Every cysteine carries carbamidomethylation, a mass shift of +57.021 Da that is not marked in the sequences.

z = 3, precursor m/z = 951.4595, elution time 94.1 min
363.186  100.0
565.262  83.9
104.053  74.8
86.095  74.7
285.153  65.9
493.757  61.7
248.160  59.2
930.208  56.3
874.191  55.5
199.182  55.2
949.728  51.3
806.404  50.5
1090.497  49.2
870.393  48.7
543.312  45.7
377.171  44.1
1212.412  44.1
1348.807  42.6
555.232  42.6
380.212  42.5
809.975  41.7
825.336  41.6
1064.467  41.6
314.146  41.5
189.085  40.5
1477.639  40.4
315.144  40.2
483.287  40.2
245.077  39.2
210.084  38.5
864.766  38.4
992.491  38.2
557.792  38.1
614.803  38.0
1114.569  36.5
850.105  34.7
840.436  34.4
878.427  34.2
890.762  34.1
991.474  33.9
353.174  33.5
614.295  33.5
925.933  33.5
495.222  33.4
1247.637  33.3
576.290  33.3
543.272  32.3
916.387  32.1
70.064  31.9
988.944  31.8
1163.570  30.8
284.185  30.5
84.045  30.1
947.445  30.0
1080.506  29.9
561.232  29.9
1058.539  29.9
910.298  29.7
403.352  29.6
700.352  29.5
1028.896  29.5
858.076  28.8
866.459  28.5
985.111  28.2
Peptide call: TTLSDNLLAGAGMISDETAGQQLAMDTK
Chance of being right: 90%
Modified residues: none; Formula: C117H198N32O46S2; Mass error: -0.4 ppm; Share of listed intensity explained: 27%; Bonds covered: 7 of 27; Protein: Elongation factor 2 (tef2, I3R1H0); Residues whose order the peaks leave open: T1-G12, M13-E17, T18-A19, G20-Q21, Q22-L23, A24-M25, T27-K28
Peak assignments:
363.186  100.0 "y(3)"
565.262  83.9 "y(5)"
104.053  74.8 "imm. M"
86.095  74.7 "imm. L/I"
285.153  65.9 "none"
493.757  61.7 "none"
248.160  59.2 "y(2)"
930.208  56.3 "none"
874.191  55.5 "none"
199.182  55.2 "none"
949.728  51.3 "none"
806.404  50.5 "y(7)"
1090.497  49.2 "none"
870.393  48.7 "none"
543.312  45.7 "none"
377.171  44.1 "none"
1212.412  44.1 "none"
1348.807  42.6 "none"
555.232  42.6 "none"
380.212  42.5 "none"
809.975  41.7 "none"
825.336  41.6 "none"
1064.467  41.6 "none"
314.146  41.5 "internal GQQ"
189.085  40.5 "none"
1477.639  40.4 "y(14)-NH3"
315.144  40.2 "none"
483.287  40.2 "none"
245.077  39.2 "none"
210.084  38.5 "none"
864.766  38.4 "none"
992.491  38.2 "none"
557.792  38.1 "none"
614.803  38.0 "none"
1114.569  36.5 "b(12)"
850.105  34.7 "none"
840.436  34.4 "b(8)-H2O"
878.427  34.2 "none"
890.762  34.1 "none"
991.474  33.9 "y(9)"
353.174  33.5 "none"
614.295  33.5 "none"
925.933  33.5 "none"
495.222  33.4 "none"
1247.637  33.3 "none"
576.290  33.3 "none"
543.272  32.3 "none"
916.387  32.1 "none"
70.064  31.9 "none"
988.944  31.8 "y(20)-H2O++"
1163.570  30.8 "y(11)"
284.185  30.5 "none"
84.045  30.1 "imm. E-H2O"
947.445  30.0 "none"
1080.506  29.9 "none"
561.232  29.9 "none"
1058.539  29.9 "none"
910.298  29.7 "none"
403.352  29.6 "none"
700.352  29.5 "none"
1028.896  29.5 "none"
858.076  28.8 "none"
866.459  28.5 "none"
985.111  28.2 "none"

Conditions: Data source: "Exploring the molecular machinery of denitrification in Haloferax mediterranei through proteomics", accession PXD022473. Species sampled: Haloferax mediterranei ATCC 33500. Conditions of this sample: strain: R-4 (ATCC 33500); material: membrane fraction (detergent micelles); genotype: wild type; treatment: anaerobic with 50 mM nitrate (denitrifying); time: 6 days anaerobic incubation; medium: 20% salt water with 0.5% yeast extract; extract: Triton X-100 solubilised membrane proteins; method: reversed-phase peptide LC, positive ESI QTOF, Auto MS/MS. Protease: trypsin. Acquired with CID fragmentation.